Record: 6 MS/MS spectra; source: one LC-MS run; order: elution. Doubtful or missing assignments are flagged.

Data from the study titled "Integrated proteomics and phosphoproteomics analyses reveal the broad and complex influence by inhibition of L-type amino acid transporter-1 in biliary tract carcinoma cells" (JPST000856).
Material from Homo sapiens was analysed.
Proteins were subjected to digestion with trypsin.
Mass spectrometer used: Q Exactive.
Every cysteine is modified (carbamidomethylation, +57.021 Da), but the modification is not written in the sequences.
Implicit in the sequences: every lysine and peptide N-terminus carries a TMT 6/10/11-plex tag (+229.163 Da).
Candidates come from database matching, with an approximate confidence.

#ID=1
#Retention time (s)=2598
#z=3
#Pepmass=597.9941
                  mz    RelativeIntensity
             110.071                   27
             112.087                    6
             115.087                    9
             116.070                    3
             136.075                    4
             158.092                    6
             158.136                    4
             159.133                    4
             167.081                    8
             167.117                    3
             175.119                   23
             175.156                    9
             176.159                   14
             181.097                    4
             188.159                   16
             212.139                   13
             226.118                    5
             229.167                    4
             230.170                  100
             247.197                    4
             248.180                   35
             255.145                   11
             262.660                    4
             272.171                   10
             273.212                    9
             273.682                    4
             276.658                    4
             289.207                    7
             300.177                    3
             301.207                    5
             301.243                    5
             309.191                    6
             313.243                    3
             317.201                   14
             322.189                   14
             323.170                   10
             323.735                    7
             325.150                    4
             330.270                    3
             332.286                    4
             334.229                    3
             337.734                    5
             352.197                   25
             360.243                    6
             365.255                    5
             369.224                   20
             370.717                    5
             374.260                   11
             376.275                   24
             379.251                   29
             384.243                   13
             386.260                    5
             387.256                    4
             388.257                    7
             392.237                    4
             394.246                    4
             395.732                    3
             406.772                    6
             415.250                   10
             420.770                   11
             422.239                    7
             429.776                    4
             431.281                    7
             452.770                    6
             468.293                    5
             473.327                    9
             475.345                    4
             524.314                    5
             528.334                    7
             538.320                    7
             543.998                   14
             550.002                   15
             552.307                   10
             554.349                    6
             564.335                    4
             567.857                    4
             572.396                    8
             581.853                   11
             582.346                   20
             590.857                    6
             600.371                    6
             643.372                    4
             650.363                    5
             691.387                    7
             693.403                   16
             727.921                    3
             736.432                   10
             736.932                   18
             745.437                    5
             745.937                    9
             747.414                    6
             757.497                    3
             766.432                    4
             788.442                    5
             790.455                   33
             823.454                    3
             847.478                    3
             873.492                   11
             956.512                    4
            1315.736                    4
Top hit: SKT[Phospho]M[Oxidation]PPQVPPR, probability 0.98
Molecular formula: C70[13C]8H133N18[15N]2O23PS
Backbone bonds with an ion: 8 of 10
Protein's organism: Homo sapiens
Marked peaks:
  175.12 y1 +R
  272.17 y2 +P
  369.22 y3 +P
  468.29 y4 +V
  693.40 y6 +PQ
  790.46 y7 +P
  395.73 y7(2+)
  317.20 b1 +S
  337.73 b2(2+) +K
  158.09 y1-NH3
  255.15 y2-NH3
  352.20 y3-NH3
  873.49 y8-CH4SO
  757.50 b3-H3PO4
  379.25 b3-H3PO4(2+)
  452.77 b4-H3PO4(2+)
  289.21 a1
  323.17 internal-PPQ
  422.24 internal-PPQV
  112.09 Imm-R-NH3
  230.17 tag ion

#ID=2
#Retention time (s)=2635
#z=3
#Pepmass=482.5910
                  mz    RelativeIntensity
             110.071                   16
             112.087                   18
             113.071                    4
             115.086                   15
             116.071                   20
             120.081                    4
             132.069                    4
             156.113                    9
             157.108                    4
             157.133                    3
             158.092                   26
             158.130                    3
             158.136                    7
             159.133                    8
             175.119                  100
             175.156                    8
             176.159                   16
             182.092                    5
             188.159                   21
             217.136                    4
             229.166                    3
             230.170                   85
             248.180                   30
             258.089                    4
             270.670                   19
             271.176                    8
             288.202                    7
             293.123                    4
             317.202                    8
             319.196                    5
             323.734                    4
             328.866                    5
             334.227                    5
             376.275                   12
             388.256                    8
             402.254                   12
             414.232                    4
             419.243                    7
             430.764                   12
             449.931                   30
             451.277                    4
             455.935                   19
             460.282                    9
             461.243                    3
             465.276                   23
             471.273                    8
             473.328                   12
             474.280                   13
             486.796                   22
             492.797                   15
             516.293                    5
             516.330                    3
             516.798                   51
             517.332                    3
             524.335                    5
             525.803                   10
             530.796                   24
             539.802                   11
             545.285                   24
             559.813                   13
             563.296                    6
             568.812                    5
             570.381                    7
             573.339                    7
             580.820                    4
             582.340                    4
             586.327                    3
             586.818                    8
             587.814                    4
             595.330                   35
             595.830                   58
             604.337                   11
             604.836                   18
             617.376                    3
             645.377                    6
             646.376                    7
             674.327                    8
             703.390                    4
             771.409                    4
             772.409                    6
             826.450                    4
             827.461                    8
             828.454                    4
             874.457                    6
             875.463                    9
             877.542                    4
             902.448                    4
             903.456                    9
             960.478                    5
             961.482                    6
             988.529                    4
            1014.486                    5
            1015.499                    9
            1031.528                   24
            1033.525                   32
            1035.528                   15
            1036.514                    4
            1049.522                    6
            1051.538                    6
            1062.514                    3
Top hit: SKEGS[Phospho]MLR, probability 0.99
Molecular formula: C52[13C]8H107N14[15N]2O20PS
Backbone bonds with an ion: 6 of 7
Protein's organism: Homo sapiens
Marked peaks:
  175.12 y1 +R
  288.20 y2 +L
  419.24 y3 +M
  317.20 b1 +S
  402.25 b3(2+) +KE
  430.76 b4(2+) +G
  157.11 y1-H2O
  158.09 y1-NH3
  271.18 y2-NH3
  545.29 y5-H3PO4
  674.33 y6-H3PO4
  516.29 y7-H3PO4(2+)
  465.28 b5-H3PO4(2+)
  530.80 b6-H3PO4(2+)
  449.93 precursor-H3PO4(3+)
  112.09 Imm-R-NH3
  230.17 tag ion

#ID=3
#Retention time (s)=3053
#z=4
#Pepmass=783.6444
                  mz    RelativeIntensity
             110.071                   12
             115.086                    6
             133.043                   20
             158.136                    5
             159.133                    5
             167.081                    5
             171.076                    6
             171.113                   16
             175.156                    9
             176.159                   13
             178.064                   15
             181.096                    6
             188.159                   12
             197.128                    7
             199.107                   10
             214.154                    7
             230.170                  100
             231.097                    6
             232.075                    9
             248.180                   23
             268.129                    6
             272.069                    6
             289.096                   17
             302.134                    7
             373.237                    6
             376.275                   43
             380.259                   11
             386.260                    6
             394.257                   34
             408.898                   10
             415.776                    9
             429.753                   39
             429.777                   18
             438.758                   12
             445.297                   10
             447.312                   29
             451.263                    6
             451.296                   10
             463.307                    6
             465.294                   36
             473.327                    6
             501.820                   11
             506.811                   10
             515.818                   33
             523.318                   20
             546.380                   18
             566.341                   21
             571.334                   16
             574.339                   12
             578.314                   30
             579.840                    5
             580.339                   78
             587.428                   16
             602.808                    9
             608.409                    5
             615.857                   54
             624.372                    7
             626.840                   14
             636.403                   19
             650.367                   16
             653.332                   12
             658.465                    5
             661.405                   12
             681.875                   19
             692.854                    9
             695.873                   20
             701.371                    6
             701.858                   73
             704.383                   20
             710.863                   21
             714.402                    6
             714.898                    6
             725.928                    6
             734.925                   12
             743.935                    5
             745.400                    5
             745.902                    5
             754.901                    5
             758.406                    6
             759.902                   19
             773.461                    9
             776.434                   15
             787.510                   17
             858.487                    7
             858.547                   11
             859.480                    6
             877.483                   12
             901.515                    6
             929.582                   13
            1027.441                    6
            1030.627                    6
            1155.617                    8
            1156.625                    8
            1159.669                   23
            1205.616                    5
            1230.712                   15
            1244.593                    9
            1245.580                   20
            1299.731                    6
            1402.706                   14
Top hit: KAEAATEACQLPTS[Phospho]SGDAGRESK, probability 0.50; or KAEAATEACQLPTSS[Phospho]GDAGRESK, probability 0.35; or KAEAATEACQLPTSSGDAGRES[Phospho]K, probability 0.05; or KAEAATEACQLPT[Phospho]SSGDAGRESK, probability 0.05
The doubt is over which residue is modified.
Protein's organism: Homo sapiens
Marked peaks (top candidate):
  376.28 y1 +K
  463.31 y2 +S
  438.76 y6(2+)
  587.43 b1 +K
  658.47 b2 +A
  787.51 b3 +E
  394.26 b3(2+)
  858.55 b4 +A
  429.78 b4(2+)
  929.58 b5 +A
  465.29 b5(2+)
  1030.63 b6 +T
  515.82 b6(2+)
  1159.67 b7 +E
  580.34 b7(2+)
  1230.71 b8 +A
  615.86 b8(2+)
  695.87 b9(2+) +C
  759.90 b10(2+) +Q
  445.30 y2-H2O
  574.34 y3-H2O
  859.48 y6-NH3
  429.75 y6-H2O(2+)
  602.81 y10-H3PO4(2+)
  653.33 y11-H3PO4(2+)
  1402.71 y12-H3PO4
  701.86 y12-H3PO4(2+)
  758.41 y13-H3PO4(2+)
  506.81 b6-H2O(2+)
  571.33 b7-H2O(2+)
  171.11 internal-PT-CO
  181.10 internal-PT-H2O
  199.11 internal-PT
  231.10 internal-TE
  232.08 internal-AC
  289.10 internal-CQ
  302.13 internal-ATE
  133.04 Imm-C(cam)
  230.17 tag ion

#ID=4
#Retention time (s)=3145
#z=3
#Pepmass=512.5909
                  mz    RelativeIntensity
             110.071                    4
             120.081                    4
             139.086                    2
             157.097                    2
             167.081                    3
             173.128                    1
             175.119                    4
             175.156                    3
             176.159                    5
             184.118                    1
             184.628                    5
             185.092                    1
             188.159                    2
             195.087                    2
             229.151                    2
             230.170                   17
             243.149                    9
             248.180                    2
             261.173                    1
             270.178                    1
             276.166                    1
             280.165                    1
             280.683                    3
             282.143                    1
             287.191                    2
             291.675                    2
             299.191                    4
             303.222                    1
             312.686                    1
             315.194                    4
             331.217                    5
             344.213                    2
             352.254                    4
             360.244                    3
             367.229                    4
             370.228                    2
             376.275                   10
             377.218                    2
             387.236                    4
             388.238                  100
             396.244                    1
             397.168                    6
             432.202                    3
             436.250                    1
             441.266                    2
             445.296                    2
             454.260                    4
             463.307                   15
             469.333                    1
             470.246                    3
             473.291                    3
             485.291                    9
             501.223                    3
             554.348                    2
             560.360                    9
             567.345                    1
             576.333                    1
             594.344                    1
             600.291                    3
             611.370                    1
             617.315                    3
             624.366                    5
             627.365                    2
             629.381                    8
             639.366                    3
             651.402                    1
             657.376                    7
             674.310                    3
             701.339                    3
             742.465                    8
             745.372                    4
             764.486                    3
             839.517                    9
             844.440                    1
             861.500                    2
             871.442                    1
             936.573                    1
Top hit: HSLGLTVS[Phospho]PCR, probability 0.90
Molecular formula: C59[13C]4H108N18[15N]O21PS
Backbone bonds with an ion: 6 of 10
Protein's organism: Homo sapiens
Marked peaks:
  175.12 y1 +R
  432.20 y3 +PC
  367.23 b1 +H
  184.12 b1(2+)
  454.26 b2 +S
  567.35 b3 +L
  624.37 b4 +G
  312.69 b4(2+)
  501.22 y4-H3PO4
  600.29 y5-H3PO4
  701.34 y6-H3PO4
  871.44 y8-H3PO4
  436.25 b2-H2O
  110.07 Imm-H
  230.17 tag ion

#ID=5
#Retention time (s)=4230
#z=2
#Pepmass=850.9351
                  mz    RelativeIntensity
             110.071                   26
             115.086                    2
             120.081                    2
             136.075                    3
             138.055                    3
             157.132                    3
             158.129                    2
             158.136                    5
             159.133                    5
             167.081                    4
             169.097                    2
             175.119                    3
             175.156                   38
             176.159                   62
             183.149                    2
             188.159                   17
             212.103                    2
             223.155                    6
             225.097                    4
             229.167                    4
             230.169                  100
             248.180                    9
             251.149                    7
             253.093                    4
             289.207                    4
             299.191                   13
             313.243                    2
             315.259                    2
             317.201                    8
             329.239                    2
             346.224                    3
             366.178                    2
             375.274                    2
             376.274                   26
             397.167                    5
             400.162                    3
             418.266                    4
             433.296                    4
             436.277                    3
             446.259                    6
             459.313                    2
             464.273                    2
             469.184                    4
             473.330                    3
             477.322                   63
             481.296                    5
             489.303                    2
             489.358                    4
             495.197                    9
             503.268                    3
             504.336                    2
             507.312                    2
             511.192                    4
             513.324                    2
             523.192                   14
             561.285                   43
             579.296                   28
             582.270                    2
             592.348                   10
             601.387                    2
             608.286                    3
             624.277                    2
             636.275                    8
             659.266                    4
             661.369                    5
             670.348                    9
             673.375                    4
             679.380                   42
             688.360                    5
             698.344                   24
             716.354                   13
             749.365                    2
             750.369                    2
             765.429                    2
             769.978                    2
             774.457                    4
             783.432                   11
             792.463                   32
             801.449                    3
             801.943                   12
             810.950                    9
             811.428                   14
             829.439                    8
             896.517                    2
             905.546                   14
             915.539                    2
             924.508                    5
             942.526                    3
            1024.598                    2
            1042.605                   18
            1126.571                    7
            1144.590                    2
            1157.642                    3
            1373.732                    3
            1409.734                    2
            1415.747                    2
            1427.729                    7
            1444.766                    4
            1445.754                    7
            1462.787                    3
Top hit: S[Phospho]FDHLISDTK, probability 0.99
Molecular formula: C67[13C]8H120N15[15N]2O25P
Backbone bonds with an ion: 9 of 9
Protein's organism: Homo sapiens
Marked peaks:
  376.27 y1 +K
  477.32 y2 +T
  592.35 y3 +D
  679.38 y4 +S
  792.46 y5 +I
  905.55 y6 +L
  1042.61 y7 +H
  1157.64 y8 +D
  397.17 b1 +S[Phospho]
  659.27 b3 +FD
  459.31 y2-H2O
  661.37 y4-H2O
  774.46 y5-H2O
  1024.60 y7-H2O
  446.26 b2-H3PO4
  561.29 b3-H3PO4
  698.34 b4-H3PO4
  811.43 b5-H3PO4
  924.51 b6-H3PO4
  1126.57 b8-H3PO4
  801.94 precursor-H3PO4(2+)
  223.16 internal-HL-CO
  225.10 internal-DH-CO
  251.15 internal-HL
  253.09 internal-DH
  366.18 internal-DHL
  400.16 internal-FDH
  110.07 Imm-H
  120.08 Imm-F
  230.17 tag ion

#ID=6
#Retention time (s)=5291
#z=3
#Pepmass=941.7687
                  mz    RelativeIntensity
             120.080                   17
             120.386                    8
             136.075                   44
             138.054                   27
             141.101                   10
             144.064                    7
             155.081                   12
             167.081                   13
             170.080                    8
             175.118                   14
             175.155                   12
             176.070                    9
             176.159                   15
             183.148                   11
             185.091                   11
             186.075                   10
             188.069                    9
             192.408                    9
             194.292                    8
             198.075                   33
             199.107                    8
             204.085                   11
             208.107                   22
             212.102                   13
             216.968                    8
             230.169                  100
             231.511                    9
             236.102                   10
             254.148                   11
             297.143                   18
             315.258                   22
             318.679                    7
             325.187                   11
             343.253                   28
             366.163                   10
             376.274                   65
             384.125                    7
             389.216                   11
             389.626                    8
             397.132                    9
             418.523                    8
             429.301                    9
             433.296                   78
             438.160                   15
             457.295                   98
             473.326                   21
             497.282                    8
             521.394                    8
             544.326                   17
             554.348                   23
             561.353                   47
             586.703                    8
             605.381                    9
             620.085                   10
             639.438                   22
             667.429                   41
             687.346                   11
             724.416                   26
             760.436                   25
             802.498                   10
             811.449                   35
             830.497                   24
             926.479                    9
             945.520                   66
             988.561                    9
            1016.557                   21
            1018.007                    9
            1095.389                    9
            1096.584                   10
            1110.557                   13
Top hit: INPIYDALS[Phospho]YSS[Phospho]PSDSYQGK, probability 0.45; or INPIYDALSYS[Phospho]S[Phospho]PSDSYQGK, probability 0.25; or INPIYDALS[Phospho]YS[Phospho]SPSDSYQGK, probability 0.10; or INPIYDALSY[Phospho]SS[Phospho]PSDSYQGK, probability 0.10
The doubt is over which residue is modified.
Protein's organism: Homo sapiens
Marked peaks (top candidate):
  376.27 y1 +K
  433.30 y2 +G
  561.35 y3 +Q
  724.42 y4 +Y
  811.45 y5 +S
  926.48 y6 +D
  1110.56 y8 +PS
  343.25 b1 +I
  457.30 b2 +N
  554.35 b3 +P
  667.43 b4 +I
  830.50 b5 +Y
  945.52 b6 +D
  1016.56 b7 +A
  544.33 y3-NH3
  315.26 a1
  429.30 a2
  639.44 a4
  802.50 a5
  988.56 a7
  167.08 internal-PS-H2O
  185.09 internal-PS
  212.10 internal-NP
  325.19 internal-NPI
  136.08 Imm-Y
  230.17 tag ion